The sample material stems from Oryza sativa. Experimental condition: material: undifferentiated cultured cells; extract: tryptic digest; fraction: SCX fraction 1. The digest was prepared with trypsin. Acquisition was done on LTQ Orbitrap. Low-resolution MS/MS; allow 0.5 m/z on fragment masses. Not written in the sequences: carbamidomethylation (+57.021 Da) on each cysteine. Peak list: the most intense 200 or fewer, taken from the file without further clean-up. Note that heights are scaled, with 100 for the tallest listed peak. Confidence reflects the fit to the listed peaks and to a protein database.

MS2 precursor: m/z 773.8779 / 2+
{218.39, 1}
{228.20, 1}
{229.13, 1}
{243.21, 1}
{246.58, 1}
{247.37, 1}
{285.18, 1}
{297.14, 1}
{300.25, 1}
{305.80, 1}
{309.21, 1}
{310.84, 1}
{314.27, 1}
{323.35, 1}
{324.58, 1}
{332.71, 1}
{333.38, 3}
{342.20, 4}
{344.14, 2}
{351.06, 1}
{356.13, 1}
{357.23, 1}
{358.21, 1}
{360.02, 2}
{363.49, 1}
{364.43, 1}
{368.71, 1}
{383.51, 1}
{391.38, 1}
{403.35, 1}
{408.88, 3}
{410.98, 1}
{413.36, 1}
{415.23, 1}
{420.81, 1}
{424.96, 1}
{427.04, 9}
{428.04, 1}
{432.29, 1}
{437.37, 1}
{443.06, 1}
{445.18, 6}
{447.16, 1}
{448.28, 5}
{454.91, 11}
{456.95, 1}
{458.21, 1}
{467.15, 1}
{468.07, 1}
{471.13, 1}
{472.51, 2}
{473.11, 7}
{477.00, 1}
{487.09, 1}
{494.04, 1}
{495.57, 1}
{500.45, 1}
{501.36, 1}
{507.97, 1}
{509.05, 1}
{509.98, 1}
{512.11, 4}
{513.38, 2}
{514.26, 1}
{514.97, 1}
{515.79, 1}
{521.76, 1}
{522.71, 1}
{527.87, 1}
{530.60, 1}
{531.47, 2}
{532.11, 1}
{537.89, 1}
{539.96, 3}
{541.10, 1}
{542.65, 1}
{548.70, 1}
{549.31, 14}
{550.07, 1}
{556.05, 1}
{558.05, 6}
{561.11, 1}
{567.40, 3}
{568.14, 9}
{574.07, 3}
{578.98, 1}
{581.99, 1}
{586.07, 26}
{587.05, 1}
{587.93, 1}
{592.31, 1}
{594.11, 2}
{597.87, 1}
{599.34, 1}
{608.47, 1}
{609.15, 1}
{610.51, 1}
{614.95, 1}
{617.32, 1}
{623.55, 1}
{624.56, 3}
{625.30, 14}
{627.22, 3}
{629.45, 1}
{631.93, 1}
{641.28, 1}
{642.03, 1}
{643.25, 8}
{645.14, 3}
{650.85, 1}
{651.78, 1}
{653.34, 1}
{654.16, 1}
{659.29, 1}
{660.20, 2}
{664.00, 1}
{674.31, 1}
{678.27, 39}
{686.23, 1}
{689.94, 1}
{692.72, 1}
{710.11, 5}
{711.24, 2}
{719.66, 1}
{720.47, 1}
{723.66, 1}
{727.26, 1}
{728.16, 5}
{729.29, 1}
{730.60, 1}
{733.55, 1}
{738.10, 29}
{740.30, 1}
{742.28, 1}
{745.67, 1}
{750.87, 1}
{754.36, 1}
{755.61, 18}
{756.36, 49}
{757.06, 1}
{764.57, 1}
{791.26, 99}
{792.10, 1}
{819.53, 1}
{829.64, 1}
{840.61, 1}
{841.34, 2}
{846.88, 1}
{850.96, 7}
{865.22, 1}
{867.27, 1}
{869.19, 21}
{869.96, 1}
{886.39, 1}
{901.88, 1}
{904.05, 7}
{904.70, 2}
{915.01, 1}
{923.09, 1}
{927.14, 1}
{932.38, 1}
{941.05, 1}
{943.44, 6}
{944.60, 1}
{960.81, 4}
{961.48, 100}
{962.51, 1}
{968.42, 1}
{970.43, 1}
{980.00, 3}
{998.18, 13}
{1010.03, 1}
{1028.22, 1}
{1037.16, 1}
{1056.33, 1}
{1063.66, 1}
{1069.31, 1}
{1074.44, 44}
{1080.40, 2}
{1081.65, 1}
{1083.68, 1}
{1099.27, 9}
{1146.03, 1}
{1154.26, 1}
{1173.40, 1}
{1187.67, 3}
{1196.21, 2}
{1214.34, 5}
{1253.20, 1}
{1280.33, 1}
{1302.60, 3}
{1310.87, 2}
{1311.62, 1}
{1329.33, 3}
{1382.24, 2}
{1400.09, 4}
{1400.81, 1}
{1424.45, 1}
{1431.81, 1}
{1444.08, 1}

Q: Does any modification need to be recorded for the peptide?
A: The answer is no.

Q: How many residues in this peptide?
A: Peptide length = 14 residues.

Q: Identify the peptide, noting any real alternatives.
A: EDDIIGILETDDAK
Estimated probability: 99%

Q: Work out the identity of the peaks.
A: 448.28 (y4); 549.31 (y5); 678.27 (y6); 791.26 (y7); 961.48 (y9); 1074.44 (y10); 1187.67 (y11); 1302.60 (y12); 360.02 (b3); 473.11 (b4); 586.07 (b5); 643.25 (b6); 756.36 (b7); 869.19 (b8); 998.18 (b9); 1099.27 (b10); 1214.34 (b11); 1329.33 (b12); 660.20 (y6-H2O); 943.44 (y9-H2O); 454.91 (b4-H2O); 568.14 (b5-H2O); 625.30 (b6-H2O); 738.10 (b7-H2O); 445.18 (a4); 558.05 (a5); 587.05 (b5 iso1); 792.10 (y7 iso1); 944.60 (y9-H2O iso1); 962.51 (y9 iso1)